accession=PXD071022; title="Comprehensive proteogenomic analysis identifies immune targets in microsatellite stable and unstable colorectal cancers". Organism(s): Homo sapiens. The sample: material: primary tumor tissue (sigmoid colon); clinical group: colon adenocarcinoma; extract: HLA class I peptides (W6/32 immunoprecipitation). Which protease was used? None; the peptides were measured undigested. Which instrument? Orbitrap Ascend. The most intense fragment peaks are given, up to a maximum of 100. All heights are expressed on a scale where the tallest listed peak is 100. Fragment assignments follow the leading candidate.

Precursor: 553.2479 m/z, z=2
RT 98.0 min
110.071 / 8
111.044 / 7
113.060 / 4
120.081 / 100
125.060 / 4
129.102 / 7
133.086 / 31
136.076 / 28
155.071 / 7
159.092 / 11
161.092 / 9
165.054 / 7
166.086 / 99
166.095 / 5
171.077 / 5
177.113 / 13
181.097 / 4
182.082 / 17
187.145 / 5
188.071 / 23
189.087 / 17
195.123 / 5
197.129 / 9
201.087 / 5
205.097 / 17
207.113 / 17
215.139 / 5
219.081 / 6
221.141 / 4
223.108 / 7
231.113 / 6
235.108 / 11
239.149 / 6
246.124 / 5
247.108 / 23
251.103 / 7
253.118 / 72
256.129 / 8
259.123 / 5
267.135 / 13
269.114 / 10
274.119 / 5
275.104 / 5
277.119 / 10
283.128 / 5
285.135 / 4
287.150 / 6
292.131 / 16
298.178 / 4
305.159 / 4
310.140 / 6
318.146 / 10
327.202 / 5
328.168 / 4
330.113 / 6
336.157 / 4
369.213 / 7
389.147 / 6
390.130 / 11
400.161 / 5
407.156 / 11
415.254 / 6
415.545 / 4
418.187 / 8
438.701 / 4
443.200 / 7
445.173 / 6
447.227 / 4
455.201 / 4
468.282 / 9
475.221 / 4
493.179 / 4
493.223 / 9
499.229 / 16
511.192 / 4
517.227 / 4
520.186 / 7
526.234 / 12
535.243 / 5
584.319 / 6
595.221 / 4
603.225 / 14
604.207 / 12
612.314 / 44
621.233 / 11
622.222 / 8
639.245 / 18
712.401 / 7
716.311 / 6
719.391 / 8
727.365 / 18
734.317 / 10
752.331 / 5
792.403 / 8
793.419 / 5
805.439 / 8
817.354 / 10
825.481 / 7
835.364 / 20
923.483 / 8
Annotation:
ion	m/z
y1 +F	166.09
y2 +S	253.12
b2 +QY	292.13
b3 +D	407.16
b5 +MT	639.25
b6 +L	752.33
y2-H2O	235.11
y3-H2O	336.16
b2-H2O	274.12
b2-NH3	275.10
b3-H2O	389.15
b3-NH3	390.13
b4-H2O	520.19
b5-H2O	621.23
b5-NH3	622.22
b6-H2O	734.32
b7-H2O	835.36
internal-MTLT	447.23
imm(F)	120.08
imm(Y)	136.08
Top candidate: QYDMTLTSF
How sure: confident
Precursor error: +1.3 ppm
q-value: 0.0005
Observed mass: 1104.481 Da